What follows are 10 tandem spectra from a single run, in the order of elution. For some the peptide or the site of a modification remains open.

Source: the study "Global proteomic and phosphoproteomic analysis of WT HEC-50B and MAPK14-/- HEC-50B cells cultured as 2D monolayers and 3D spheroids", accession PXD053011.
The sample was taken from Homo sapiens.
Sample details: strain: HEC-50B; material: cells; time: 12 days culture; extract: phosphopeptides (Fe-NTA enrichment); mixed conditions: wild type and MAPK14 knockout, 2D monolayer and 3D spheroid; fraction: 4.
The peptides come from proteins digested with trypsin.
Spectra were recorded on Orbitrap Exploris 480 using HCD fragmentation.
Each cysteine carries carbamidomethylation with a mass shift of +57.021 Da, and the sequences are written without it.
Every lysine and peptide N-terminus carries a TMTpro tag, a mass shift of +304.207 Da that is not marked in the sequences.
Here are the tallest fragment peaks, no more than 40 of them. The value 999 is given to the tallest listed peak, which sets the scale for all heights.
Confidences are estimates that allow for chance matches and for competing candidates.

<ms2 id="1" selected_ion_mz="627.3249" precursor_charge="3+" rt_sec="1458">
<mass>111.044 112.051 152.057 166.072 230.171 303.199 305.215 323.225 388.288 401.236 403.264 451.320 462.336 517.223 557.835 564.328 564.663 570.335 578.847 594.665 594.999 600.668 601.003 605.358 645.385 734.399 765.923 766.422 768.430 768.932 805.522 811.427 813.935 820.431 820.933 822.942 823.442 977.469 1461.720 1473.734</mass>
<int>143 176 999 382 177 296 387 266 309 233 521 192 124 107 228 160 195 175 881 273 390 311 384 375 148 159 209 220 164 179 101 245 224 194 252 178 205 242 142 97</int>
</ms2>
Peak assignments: no ion series assigned
Best match: unidentified

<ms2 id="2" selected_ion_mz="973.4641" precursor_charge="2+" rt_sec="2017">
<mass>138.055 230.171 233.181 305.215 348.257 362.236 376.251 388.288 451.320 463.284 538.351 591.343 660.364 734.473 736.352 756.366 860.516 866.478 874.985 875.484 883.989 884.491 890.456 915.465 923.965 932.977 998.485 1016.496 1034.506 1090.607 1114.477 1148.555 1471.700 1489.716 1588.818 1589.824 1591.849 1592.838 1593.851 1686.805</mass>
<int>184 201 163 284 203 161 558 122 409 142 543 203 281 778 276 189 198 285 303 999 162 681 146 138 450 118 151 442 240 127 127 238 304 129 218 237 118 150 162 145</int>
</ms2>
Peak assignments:
intact tag: 305.215
b1: 362.236
y1: 451.320
b2: 463.284
y2: 538.351
b3: 591.343
b4-H3PO4: 660.364
y4: 734.473
y6-H3PO4: 860.516
b6-H3PO4: 890.456
y8-H3PO4: 1090.607
b8-H3PO4: 1114.477
Best match: GTQS[+79.9663]TEGS[+79.9663]PVSK - 0.95

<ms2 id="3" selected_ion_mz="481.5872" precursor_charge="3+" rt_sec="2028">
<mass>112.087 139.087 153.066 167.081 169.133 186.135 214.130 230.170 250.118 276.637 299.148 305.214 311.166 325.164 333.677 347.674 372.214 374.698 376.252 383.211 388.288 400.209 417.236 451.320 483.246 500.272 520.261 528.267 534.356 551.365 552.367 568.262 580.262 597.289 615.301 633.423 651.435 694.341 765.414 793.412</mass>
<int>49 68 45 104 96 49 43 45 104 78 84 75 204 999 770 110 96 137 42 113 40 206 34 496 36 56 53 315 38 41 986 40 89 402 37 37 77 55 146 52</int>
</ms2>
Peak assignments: no ion series assigned
Best match: unknown

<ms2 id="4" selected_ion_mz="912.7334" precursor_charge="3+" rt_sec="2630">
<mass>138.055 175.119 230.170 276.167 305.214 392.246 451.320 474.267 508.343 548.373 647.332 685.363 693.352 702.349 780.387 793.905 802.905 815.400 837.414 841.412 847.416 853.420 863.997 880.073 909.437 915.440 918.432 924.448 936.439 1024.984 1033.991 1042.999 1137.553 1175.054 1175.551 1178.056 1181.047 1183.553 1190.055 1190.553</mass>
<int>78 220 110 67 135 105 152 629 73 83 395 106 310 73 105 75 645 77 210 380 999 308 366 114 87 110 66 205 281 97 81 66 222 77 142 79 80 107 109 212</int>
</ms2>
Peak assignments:
y1: 175.119
y2: 276.167
intact tag: 305.214
b1: 392.246
y4: 474.267
y12-H3PO4++: 647.332
y7-H3PO4: 685.363
b3: 693.352
b10-H3PO4++: 702.349
b4: 780.387
y15-H3PO4++: 802.905
b12-H3PO4++: 815.400
prec-H3PO4+++: 880.073
b6-H3PO4: 936.439
y11-H3PO4: 1137.553
Best match: SWDSSS[+79.9663]PVDRPEPEAAS[+79.9663]PTTR - 0.80; alternatively SWDSS[+79.9663]SPVDRPEPEAAS[+79.9663]PTTR - 0.15
Same sequence; the site is what is uncertain.

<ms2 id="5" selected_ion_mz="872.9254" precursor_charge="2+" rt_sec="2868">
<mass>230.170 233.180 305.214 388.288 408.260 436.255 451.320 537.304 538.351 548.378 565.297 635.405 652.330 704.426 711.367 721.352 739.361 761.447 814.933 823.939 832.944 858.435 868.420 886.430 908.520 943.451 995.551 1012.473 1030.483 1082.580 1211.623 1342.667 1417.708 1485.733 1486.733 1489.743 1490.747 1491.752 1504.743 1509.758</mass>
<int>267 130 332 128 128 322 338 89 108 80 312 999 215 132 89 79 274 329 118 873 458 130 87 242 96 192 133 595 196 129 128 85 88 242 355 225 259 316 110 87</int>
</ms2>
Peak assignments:
intact tag: 305.214
a1: 408.260
b1: 436.255
y1: 451.320
a2: 537.304
y2: 538.351
b2: 565.297
y3: 635.405
b3: 652.330
y4-H3PO4: 704.426
a4: 711.367
b4-H2O: 721.352
b4: 739.361
y5-H3PO4: 761.447
prec-H3PO4++: 823.939
a5: 858.435
b5-H2O: 868.420
b5: 886.430
y6-H3PO4: 908.520
b6: 943.451
y7-H3PO4: 995.551
b7-H3PO4: 1012.473
y8-H3PO4: 1082.580
y9-H3PO4: 1211.623
Best match: MESSFGS[+79.9663]PSK - 0.99

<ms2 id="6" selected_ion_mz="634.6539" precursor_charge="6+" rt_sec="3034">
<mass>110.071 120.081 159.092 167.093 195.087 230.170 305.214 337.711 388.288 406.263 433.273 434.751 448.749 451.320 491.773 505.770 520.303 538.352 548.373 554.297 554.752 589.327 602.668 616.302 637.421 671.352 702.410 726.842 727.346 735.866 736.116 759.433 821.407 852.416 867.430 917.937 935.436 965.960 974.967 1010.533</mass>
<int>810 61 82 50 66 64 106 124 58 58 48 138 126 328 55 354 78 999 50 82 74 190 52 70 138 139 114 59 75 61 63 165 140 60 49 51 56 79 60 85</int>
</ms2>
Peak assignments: no ion series assigned
Best match: no peptide assigned

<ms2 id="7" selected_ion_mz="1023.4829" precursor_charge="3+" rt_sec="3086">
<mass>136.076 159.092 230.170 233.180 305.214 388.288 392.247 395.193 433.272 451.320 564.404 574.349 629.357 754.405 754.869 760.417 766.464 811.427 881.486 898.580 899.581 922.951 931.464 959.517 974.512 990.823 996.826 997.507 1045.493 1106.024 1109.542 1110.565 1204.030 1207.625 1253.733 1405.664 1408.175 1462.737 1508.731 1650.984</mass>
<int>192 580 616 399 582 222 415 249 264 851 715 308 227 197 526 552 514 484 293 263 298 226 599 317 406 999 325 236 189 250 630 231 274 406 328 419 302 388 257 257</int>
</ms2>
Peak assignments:
intact tag: 305.214
b1: 392.247
y1: 451.320
y2: 564.404
b3-H3PO4: 574.349
b11-H3PO4++: 754.869
b5-H3PO4: 760.417
y4: 766.464
y5: 881.486
y14-NH3++: 922.951
y14++: 931.464
prec-H3PO4+++: 990.823
b17-H3PO4++: 1045.493
y17++: 1106.024
b8-H3PO4: 1109.542
y7: 1110.565
b20-H3PO4++: 1204.030
y11: 1462.737
b11-H3PO4: 1508.731
Best match: SIS[+79.9663]ADSFDQRDPGTPNDDSDIK - 0.95

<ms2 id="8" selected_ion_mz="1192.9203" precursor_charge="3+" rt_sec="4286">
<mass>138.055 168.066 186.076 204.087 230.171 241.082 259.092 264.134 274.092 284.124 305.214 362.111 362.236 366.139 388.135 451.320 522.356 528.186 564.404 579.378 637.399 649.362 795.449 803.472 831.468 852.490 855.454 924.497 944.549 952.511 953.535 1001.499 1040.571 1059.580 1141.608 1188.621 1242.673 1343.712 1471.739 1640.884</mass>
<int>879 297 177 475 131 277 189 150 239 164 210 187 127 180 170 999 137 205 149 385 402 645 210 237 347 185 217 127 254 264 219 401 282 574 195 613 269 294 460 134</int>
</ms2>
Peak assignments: no ion series assigned
Best match: no reliable match

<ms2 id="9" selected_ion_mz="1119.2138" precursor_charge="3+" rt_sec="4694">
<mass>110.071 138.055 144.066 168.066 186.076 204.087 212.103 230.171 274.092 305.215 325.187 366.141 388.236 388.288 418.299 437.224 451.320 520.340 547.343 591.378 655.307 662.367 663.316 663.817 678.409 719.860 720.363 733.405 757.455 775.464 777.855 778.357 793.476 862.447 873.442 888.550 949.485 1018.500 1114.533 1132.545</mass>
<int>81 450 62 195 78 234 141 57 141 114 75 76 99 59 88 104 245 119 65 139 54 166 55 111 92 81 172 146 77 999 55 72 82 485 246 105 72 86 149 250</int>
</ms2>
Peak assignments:
int(NP): 212.103
intact tag: 305.215
int(PNL): 325.187
y5-H3PO4++: 388.236
b1: 418.299
y5++: 437.224
y1: 451.320
y2-H3PO4: 520.340
b2: 547.343
y3-H3PO4: 591.378
b3: 662.367
y4-H3PO4: 678.409
b4: 733.405
y5-H3PO4: 775.464
b5: 862.447
y5: 873.442
y6-H3PO4: 888.550
b6: 949.485
b7-H3PO4: 1018.500
b8-H3PO4: 1132.545
Best match: LEDAESS[+79.9663]NPNLQSLLSTDALPSAS[+79.9663]K - 0.80; alternatively something unlisted - 0.20

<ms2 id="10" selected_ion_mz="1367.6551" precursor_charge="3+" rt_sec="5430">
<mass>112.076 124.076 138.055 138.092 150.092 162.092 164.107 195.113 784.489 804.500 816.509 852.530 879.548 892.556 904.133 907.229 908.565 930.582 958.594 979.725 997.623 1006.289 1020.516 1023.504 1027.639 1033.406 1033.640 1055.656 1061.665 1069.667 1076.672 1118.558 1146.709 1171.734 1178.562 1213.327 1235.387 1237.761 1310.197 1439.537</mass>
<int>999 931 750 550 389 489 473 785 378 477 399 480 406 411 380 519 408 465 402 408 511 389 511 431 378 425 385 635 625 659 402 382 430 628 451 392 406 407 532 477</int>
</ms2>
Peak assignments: no ion series assigned
Best match: unknown